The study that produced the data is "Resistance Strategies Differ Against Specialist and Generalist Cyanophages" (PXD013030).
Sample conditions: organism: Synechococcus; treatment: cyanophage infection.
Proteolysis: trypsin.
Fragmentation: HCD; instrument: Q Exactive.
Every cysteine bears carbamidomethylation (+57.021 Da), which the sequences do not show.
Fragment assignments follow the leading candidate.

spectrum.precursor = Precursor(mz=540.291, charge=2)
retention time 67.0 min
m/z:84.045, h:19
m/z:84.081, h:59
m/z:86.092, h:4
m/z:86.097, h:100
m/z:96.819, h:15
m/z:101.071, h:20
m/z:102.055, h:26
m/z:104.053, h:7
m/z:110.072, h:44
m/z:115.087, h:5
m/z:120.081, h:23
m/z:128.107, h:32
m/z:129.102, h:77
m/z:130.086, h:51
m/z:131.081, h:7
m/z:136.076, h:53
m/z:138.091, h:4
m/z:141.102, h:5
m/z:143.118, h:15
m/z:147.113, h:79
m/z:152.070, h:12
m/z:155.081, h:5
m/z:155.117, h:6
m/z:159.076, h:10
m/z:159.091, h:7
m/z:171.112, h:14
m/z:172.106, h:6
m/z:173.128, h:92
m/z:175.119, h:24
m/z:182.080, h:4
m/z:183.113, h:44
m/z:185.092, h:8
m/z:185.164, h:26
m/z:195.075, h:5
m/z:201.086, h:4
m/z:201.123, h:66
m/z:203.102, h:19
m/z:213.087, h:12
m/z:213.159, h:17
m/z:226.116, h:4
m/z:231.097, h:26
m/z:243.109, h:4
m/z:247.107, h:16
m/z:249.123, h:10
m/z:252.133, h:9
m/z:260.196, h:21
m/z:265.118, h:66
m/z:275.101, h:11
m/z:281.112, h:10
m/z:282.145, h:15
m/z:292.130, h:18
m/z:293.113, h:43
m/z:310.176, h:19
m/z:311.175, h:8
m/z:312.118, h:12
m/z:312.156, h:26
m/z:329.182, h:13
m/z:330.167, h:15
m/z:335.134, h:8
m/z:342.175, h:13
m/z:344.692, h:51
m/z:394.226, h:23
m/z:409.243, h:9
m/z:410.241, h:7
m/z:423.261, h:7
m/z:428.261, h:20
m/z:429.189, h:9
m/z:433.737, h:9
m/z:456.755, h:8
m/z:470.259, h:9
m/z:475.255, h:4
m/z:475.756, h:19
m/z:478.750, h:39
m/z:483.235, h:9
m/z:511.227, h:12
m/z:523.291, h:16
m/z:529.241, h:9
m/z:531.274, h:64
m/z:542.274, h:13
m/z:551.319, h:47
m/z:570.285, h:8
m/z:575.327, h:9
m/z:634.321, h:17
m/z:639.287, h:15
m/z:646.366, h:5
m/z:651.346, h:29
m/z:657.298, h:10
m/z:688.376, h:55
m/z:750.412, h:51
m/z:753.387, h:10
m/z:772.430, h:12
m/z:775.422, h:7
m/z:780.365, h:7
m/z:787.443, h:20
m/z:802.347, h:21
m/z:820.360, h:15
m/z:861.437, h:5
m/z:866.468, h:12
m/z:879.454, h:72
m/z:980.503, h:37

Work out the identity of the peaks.
147.113 [y1]; 310.176 [y2]; 409.243 [y3]; 523.291 [y4]; 651.346 [y5]; 750.412 [y6]; 879.454 [y7]; 980.503 [y8]; 201.123 [b2]; 330.167 [b3]; 129.102 [y1-H2O]; 130.086 [y1-NH3]; 634.321 [y5-NH3]; 861.437 [y7-H2O]; 183.113 [b2-H2O]; 312.156 [b3-H2O]; 173.128 [a2]; 342.175 [int VQN]; 84.045 [E-H2O immonium]; 84.081 [K-NH3 immonium]; 101.071 [Q immonium]; 102.055 [E immonium]; 136.076 [Y immonium]

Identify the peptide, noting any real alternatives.
VTEVQNVYK
Est. probability: 99%

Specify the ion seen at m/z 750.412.
m/z 750.412 is labelled y6, which refers to the last 6 residues (VQNVYK), charge 1+.

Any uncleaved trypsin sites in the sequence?
No, none.